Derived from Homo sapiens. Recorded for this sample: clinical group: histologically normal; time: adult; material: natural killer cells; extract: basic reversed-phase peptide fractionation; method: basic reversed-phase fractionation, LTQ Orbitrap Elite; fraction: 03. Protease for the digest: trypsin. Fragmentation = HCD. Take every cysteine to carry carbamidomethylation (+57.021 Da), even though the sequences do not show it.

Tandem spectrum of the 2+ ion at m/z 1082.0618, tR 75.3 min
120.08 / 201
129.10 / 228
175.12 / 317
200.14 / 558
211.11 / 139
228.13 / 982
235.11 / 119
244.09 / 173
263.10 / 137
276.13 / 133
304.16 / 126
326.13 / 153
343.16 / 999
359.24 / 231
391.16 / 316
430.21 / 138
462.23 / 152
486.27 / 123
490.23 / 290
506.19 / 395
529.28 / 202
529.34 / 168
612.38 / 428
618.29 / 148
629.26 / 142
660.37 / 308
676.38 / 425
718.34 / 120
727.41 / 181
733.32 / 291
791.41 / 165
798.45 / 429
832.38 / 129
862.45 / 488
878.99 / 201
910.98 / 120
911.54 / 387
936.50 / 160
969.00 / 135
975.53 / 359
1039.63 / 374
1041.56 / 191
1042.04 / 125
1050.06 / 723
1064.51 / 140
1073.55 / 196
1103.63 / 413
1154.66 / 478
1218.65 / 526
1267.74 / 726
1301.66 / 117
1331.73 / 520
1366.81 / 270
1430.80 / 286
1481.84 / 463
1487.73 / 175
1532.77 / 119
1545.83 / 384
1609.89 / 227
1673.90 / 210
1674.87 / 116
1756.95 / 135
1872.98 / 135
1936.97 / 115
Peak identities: 175.12 [y1 +R], 359.24 [y3 +AI], 529.34 [y5 +GI], 676.38 [y6 +M[Oxidation]], 791.41 [y7 +D], 862.45 [y8 +A], 975.53 [y9 +L], 1103.63 [y10 +K], 1218.65 [y11 +D], 1331.73 [y12 +L], 1430.80 [y13 +V], 1545.83 [y14 +D], 1673.90 [y15 +Q], 910.98 [y16^2 +F], 228.13 [b2 +NL], 343.16 [b3 +D], 490.23 [b4 +F], 618.29 [b5 +Q], 733.32 [b6 +D], 832.38 [b7 +V], 1301.66 [b11], 1487.73 [b13 +AD], 612.38 [y6-64], 727.41 [y7-64], 798.45 [y8-64], 1039.63 [y10-64], 1154.66 [y11-64], 1267.74 [y12-64], 1366.81 [y13-64], 1481.84 [y14-64], 1609.89 [y15-64], 1756.95 [y16-64], 878.99 [y16-64^2], 211.11 [b2-17], 326.13 [b3-17], 200.14 [a2], 462.23 [a4], 1050.06 [precursor-64^2], 1073.55 [precursor-17^2], 235.11 [int DF-28], 244.09 [int QD], 263.10 [int DF], 276.13 [int FQ], 391.16 [int DFQ], 506.19 [int DFQD], 120.08 [F immonium]
Proposed sequence: NLDFQDVLDKLADM[Oxidation]GIAIR (prob. 99%)
Modifications: oxidation on M14
Formula: C94H155N25O31S
Precursor error: +2.3 ppm
From protein: RNA-splicing ligase RtcB homolog (RTCB, Q9Y3I0)
Measured neutral mass: 2162.109 Da
Order not fixed by the main ion series: N1-L2, G15-I16, A17-I18